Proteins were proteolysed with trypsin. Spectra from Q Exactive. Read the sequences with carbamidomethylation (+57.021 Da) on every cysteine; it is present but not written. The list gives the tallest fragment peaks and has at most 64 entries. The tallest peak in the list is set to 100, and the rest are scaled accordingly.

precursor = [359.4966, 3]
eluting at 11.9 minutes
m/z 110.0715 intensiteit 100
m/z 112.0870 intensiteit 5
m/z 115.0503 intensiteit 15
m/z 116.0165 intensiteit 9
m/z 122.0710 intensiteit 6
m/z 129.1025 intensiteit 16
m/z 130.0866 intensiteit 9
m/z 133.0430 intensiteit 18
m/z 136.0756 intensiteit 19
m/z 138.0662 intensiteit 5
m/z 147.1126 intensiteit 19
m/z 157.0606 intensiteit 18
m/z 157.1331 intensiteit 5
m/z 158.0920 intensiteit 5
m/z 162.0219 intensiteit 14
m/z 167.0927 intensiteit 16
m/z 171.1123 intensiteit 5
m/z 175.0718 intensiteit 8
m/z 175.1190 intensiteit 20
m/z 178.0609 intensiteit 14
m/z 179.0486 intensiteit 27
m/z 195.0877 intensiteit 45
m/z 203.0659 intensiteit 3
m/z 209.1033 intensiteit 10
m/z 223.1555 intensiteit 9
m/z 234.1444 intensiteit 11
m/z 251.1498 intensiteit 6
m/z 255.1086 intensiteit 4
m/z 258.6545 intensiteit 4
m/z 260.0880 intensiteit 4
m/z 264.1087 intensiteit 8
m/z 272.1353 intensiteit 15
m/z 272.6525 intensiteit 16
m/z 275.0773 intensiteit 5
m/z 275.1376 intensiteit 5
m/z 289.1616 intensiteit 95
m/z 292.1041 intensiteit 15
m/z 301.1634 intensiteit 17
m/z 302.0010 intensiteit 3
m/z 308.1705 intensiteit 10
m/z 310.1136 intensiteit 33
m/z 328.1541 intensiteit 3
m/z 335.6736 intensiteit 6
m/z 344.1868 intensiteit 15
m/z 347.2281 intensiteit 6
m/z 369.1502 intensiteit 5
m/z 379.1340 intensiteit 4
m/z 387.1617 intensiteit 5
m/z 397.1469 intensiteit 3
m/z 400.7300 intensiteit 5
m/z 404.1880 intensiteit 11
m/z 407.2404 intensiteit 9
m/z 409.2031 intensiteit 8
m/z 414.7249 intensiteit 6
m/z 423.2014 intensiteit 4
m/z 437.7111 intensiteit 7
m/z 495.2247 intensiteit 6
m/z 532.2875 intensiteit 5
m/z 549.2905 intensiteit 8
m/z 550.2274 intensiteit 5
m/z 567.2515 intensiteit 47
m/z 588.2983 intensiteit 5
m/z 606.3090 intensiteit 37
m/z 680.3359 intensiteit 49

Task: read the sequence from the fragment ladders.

The precursor appears at m/z 359.4966 with charge 3+; its neutral mass is 1075.468 Da.

With water plus a proton (19.018) as the starting point, the y ladder from the C-terminus reads:
y1 175.1190: +156.1012 = R
y2 289.1616: +114.0426 = N
y3 404.1880: +115.0264 = D
y4 567.2515: +163.0635 = Y
y5 680.3359: +113.0844 = L/I
Intact peptide (MH+) less the final y ion: 396.14 = a gap (residues unknown)

b-ion series, N-terminus onward, starting at 1.007 (a proton):
b2 203.0659: +202.0586 = tentatively A + M, or D + S, order unknown
b3 260.0880: +57.0221 = G
b4 397.1469: +137.0589 = H

Combined: [gap 202.0586]GHLYDNR. These steps give only the mass of each gap. L = Leu or Ile.

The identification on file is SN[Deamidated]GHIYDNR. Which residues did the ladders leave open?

202.0586: SN[Deamidated], 202.059 by calculation
Peptide mass: 1075.468 Da (calculated).

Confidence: 0.99
Interpreted peaks: 110.0715 Imm-H; 112.0870 Imm-R-NH3; 136.0756 Imm-Y; 158.0920 y1-NH3; 167.0927 int. GH-CO; 175.0718 a2; 175.1190 y1; 195.0877 int. GH; 203.0659 b2; 223.1555 int. HI-CO; 251.1498 int. HI; 260.0880 b3; 272.1353 y2-NH3; 289.1616 y2; 308.1705 int. GHI; 310.1136 int. N[Deamidated]GH; 369.1502 a4; 379.1340 b4-H2O; 387.1617 y3-NH3; 397.1469 b4; 404.1880 y3; 409.2031 y6 2+; 423.2014 int. N[Deamidated]GHI; 437.7111 y7 2+; 495.2247 y8 2+; 550.2274 y4-NH3; 567.2515 y4; 680.3359 y5